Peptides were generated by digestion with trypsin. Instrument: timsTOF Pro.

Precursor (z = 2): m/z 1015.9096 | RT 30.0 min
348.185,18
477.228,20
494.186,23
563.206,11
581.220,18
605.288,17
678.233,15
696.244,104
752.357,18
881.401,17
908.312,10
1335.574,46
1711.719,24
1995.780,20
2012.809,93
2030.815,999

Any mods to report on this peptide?
The answer is no.

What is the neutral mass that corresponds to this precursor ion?
2029.805 Da, i.e. (m/z − 1.00728) × 2.

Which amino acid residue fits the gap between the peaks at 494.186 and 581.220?
Subtraction gives 87.034, which matches the residue mass of serine (S) (87.032).

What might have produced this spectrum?
FGSSDSDPDNQEFQESNK
Confidence in the match: very strong

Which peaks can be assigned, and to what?
2030.82 -> precursor; 696.24 -> b7; 1335.57 -> y11; 494.19 -> b5; 477.23 -> y4; 752.36 -> y6; 581.22 -> b6; 348.19 -> y3; 881.40 -> y7; 605.29 -> y5; 678.23 -> b7-H2O; 563.21 -> b6-H2O; 908.31 -> b9

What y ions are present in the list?
y3, y4, y5, y6, y7 and y11.